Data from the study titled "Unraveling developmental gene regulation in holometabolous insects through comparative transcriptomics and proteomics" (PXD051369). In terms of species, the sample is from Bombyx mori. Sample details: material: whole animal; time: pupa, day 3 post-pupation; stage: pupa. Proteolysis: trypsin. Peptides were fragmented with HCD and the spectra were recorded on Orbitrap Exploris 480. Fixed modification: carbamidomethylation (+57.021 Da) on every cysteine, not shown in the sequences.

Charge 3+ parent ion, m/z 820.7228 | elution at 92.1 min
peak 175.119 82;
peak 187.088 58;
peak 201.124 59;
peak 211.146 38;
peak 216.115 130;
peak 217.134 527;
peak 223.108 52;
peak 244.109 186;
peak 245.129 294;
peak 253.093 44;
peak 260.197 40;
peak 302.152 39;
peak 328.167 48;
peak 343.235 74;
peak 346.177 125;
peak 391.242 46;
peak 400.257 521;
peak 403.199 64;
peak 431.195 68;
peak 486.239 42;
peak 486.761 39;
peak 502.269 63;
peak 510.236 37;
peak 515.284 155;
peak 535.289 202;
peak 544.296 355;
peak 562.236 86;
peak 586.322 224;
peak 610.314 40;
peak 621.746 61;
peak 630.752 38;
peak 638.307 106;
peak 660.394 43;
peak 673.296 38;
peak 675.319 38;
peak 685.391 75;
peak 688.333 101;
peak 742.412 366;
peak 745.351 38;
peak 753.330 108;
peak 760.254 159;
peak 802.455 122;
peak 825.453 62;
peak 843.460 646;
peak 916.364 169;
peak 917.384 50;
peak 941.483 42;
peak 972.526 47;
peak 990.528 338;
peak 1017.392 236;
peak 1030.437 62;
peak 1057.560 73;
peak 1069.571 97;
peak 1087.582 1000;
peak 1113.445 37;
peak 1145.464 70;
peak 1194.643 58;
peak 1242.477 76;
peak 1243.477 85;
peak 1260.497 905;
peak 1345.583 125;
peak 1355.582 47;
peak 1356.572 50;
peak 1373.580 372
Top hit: GWTGVHDYNDDIPFTGVAN[Deamidated]GPVK
Certainty: 0.99
Chemical formula: C111H158N28O36
Theoretical neutral mass: 2459.1394 Da
Precursor mass error: +2.9 ppm
Matched intensity: 80%
Backbone bonds with an ion: 15 of 22
Observed mass: 2459.147 Da
Assignments: 211.146 is internal IP; 216.115 is a2; 217.134 is internal PF-28; 244.109 is b2; 245.129 is internal PF; 253.093 is internal HD; 328.167 is internal PFT-18; 343.235 is y3; 346.177 is internal PFT; 400.257 is y4; 403.199 is internal PFTG; 486.761 is y10-18^2; 502.269 is internal PFTGV; 515.284 is y5; 535.289 is y11-18^2; 544.296 is y11^2; 586.322 is y6; 610.314 is a6; 621.746 is b11-18^2; 630.752 is b11^2; 638.307 is b6; 685.391 is y7; 742.412 is y8; 753.330 is b7; 825.453 is y9-18; 843.460 is y9; 972.526 is y10-18; 990.528 is y10; 1030.437 is b9; 1069.571 is y11-18; 1087.582 is y11; 1145.464 is b10; 1242.477 is b11-18; 1243.477 is b11-17; 1260.497 is b11; 1345.583 is a12; 1373.580 is b12